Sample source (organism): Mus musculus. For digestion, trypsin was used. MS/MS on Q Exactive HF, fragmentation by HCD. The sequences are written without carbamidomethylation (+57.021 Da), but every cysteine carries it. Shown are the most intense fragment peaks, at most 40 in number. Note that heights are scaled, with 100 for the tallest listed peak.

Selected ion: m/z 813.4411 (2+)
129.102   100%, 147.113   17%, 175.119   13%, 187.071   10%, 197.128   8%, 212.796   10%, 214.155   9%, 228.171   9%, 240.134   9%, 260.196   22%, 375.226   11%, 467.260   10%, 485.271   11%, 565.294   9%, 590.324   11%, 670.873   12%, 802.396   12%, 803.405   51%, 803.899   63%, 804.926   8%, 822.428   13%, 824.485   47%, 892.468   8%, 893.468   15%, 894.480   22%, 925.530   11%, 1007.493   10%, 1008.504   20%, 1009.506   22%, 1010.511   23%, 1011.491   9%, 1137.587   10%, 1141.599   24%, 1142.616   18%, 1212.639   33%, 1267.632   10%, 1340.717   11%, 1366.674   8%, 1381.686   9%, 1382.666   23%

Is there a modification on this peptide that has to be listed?
No modification to report.

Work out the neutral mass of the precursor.
(m/z − 1.00728) × 2 = 1624.868 Da.

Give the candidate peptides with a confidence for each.
DAVKASETPGPVVDLK
How sure: 0.99

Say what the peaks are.
y1 (147.11), y2 (260.20), y3 (375.23), y8 (824.49), y9 (925.53), y11 (1141.60), y12 (1212.64), y13 (1340.72), y13++ (670.87), b2 (187.07), b5 (485.27), b8 (802.40), b14 (1366.67), y1-H2O (129.10), b5-H2O (467.26), precursor-NH3++ (804.93), internal PGPVVD (565.29)

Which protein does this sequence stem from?
Titin (Ttn, A2ASS6), residues 21665 to 21680.

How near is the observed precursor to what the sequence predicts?
That is an error of +0.3 ppm, since the calculated m/z is 813.4409.